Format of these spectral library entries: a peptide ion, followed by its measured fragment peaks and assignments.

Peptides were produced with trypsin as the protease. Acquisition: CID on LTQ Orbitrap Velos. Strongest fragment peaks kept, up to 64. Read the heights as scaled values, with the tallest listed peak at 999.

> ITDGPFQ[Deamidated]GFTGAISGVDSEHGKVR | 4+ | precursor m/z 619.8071
[215.138, 65] [b2]
[406.721, 42] [y7^2]
[428.561, 110] [y12^3]
[464.238, 53] [y8^2]
[471.248, 96] [y14^3]
[495.301, 50]
[504.930, 199] [y15^3]
[513.770, 89] [y9^2]
[524.240, 58]
[526.282, 391]
[533.248, 182]
[542.281, 871] [y10^2]
[542.577, 40]
[552.751, 98]
[561.759, 51]
[566.956, 93]
[572.959, 51] [y17^3]
[583.270, 48]
[585.796, 999] [y11^2]
[588.270, 45]
[597.276, 157]
[599.572, 48]
[599.828, 49]
[606.306, 53]
[606.799, 68]
[631.306, 48] [b6]
[642.338, 448] [y12^2]
[644.819, 39]
[653.818, 153]
[675.669, 69]
[676.005, 95]
[677.857, 163] [y13^2]
[691.348, 48]
[697.337, 273]
[697.681, 80]
[704.823, 51]
[706.368, 635] [y14^2]
[710.355, 57]
[713.364, 88]
[716.352, 61] [y21^3]
[748.695, 336]
[754.697, 449] [y22^3]
[756.262, 41]
[756.388, 375]
[756.899, 287]
[757.391, 382]
[760.036, 131]
[760.363, 225]
[763.405, 43]
[782.374, 81]
[785.389, 306]
[788.380, 81] [y23^3]
[788.713, 169] [y23^3 isotope]
[795.891, 45]
[810.416, 74]
[812.865, 250]
[817.367, 99] [b8]
[830.424, 49] [y16^2]
[849.926, 63] [y17-H2O^2]
[858.936, 97] [y17^2]
[861.450, 41]
[964.442, 87] [b9]
[1122.510, 50] [b11]
[1193.548, 102] [b12]
ID confidence: 0.95

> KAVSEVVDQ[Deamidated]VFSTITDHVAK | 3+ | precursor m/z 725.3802
[317.193, 112]
[388.230, 269]
[454.278, 165] [y4]
[486.260, 143] [y9^2]
[487.301, 188]
[528.780, 155] [b10^2]
[559.795, 328] [y10^2]
[569.301, 245] [y5]
[602.317, 141] [b11^2]
[653.361, 112]
[659.362, 524]
[669.846, 114]
[670.351, 999] [y6]
[673.852, 154] [y12^2]
[678.839, 138]
[687.348, 122] [b13-H2O^2]
[700.323, 259]
[700.422, 130]
[700.888, 231]
[706.708, 192]
[707.042, 298]
[711.353, 166]
[713.365, 328]
[756.958, 122]
[769.429, 136]
[773.859, 130]
[782.386, 172]
[782.636, 196]
[782.889, 288]
[783.139, 237]
[783.439, 378] [y7]
[785.467, 526]
[807.403, 276]
[807.652, 272]
[809.380, 196]
[824.914, 127]
[825.159, 172]
[825.416, 280]
[828.451, 113] [b8]
[843.431, 137]
[882.914, 190]
[884.486, 343] [y8]
[892.456, 349]
[919.474, 125]
[924.518, 158]
[925.016, 201]
[929.466, 130] [b17^2]
[938.466, 240] [y17^2]
[957.489, 351] [b9]
[971.516, 720] [y9]
[974.472, 164]
[979.000, 201] [b18^2]
[979.499, 320] [y18-NH3^2]
[983.469, 169]
[983.991, 134]
[988.003, 337] [y18^2]
[988.521, 482]
[1011.969, 115]
[1014.517, 297] [b19^2]
[1019.500, 241]
[1023.525, 690] [y19^2]
[1042.846, 208]
[1056.558, 589] [b10]
[1118.586, 323] [y10]
ID confidence: 0.99